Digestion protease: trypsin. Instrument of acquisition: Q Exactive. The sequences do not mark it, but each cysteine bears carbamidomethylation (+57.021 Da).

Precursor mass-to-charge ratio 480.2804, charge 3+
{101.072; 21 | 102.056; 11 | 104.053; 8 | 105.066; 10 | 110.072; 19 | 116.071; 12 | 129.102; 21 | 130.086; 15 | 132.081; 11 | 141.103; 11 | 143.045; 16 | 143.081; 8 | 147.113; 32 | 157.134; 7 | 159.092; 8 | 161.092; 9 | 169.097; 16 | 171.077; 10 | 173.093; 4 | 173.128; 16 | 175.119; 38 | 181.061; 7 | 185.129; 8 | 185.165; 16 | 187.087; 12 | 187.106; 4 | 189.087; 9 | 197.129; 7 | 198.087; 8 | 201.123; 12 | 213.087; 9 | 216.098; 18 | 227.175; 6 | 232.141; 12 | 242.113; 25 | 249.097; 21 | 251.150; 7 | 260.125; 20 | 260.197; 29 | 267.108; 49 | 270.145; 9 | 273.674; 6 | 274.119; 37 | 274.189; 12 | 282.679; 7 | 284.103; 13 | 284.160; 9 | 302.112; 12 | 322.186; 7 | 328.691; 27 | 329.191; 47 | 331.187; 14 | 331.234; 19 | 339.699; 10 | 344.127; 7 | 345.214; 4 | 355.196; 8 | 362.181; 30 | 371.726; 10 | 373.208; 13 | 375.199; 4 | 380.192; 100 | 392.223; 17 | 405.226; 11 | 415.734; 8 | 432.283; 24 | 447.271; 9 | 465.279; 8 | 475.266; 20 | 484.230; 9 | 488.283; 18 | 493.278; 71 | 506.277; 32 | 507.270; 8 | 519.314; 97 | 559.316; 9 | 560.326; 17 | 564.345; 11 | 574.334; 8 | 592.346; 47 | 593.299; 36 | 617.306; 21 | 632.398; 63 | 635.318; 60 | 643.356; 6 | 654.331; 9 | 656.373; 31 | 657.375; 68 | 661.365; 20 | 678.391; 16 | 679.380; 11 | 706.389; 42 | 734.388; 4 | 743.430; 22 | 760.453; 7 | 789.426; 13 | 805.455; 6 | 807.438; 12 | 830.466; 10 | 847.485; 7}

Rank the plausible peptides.
EHLLVSQLSTALK
Confidence in the match: firm, 99%
Alternatives: nothing close

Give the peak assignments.
imm Q 101.072
a1 102.056
imm H 110.072
y1-H2O 129.102
y1-NH3 130.086
y1 147.113
internal-ST-CO 161.092
internal-VS-H2O 169.097
internal-ST-H2O 171.077
internal-TA 173.093
internal-LS-CO 173.128
internal-VS 187.106
internal-ST 189.087
internal-SQ-H2O 198.087
internal-LS 201.123
internal-SQ 216.098
internal-LL 227.175
internal-STA-H2O 242.113
b2-H2O 249.097
internal-HL 251.150
internal-STA 260.125
y2 260.197
b2 267.108
b6-H2O²⁺ 331.187
y3 331.234
b3-H2O 362.181
y7-H2O²⁺ 371.726
internal-LSTA 373.208
b3 380.192
y8-NH3²⁺ 415.734
y4 432.283
a4 465.279
b4-H2O 475.266
b4 493.278
y5 519.314
b5-H2O 574.334
b5 592.346
y6 632.398
b6-H2O 661.365
b6 679.380
y7-NH3 743.430
y7 760.453
b7-H2O 789.426
b7 807.438
y8-NH3 830.466
y8 847.485
Likely also present: LAHGVDLVETMVR, charge 3, m/z 480.59; its peaks: y1 175.119, b2 185.129, y2 274.189, b3 322.186, y3 405.226, y4 506.277, y5 635.318, b7 706.389, y6 734.388, b8 805.455